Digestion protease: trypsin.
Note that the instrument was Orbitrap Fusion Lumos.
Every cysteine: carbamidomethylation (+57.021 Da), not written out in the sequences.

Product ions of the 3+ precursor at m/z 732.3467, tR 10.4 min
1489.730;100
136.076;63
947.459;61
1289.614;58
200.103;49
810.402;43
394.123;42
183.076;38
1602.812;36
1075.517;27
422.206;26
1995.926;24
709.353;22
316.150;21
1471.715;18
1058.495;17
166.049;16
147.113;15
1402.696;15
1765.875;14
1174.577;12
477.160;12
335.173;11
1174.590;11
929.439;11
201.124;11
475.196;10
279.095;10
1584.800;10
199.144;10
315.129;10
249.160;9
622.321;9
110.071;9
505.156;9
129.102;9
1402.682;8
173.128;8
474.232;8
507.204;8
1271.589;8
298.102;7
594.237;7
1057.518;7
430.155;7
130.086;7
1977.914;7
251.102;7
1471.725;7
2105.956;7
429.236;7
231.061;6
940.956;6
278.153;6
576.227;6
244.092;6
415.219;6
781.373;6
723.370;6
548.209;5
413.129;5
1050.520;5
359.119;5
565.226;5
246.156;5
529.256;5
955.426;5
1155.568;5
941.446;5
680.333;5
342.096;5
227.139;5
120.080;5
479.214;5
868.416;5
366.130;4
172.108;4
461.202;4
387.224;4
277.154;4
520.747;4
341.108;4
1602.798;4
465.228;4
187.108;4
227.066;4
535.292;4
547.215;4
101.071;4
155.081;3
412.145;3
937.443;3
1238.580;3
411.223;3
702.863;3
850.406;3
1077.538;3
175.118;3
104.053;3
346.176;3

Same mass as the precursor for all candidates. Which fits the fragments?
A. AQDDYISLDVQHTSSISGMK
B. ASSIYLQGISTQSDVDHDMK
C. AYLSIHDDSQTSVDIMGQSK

The peptide is AQDDYISLDVQHTSSISGMK (A). The counts of b and y ions that match are 22 for A, 2 for B and 1 for C.

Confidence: 0.99
Assigned peaks: 101.071 Imm-Q; 104.053 Imm-M; 110.071 Imm-H; 129.102 y1-H2O; 130.086 y1-NH3; 136.076 Imm-Y; 147.113 y1; 172.108 a2; 173.128 int IS-CO; 183.076 b2-NH3; 200.103 b2; 201.124 int IS; 231.061 int DD; 244.092 int QD; 249.160 int YI-CO; 251.102 int DY-CO; 277.154 int YI; 278.153 y2; 279.095 int DY; 298.102 b3-NH3; 315.129 b3; 316.150 int SLD; 335.173 y3; 346.176 y7-H2O^2; 359.119 int QDD; 394.123 int DDY; 412.145 b4-H2O; 413.129 b4-NH3; 415.219 int SLDV; 422.206 y4; 429.236 int ISLD; 430.155 b4; 465.228 y9-H2O^2; 474.232 y9^2; 479.214 int DYIS; 507.204 int DDYI; 529.256 y10-H2O^2; 535.292 y5; 622.321 y6; 709.353 y7; 810.402 y8; 940.956 y17^2; 947.459 y9; 1058.495 y10-NH3; 1075.517 y10; 1174.590 y11; 1289.614 y12; 1402.696 y13; 1471.725 y14-H2O; 1489.730 y14; 1584.800 y15-H2O; 1602.812 y15; 1765.875 y16; 1977.914 y18-H2O; 1995.926 y18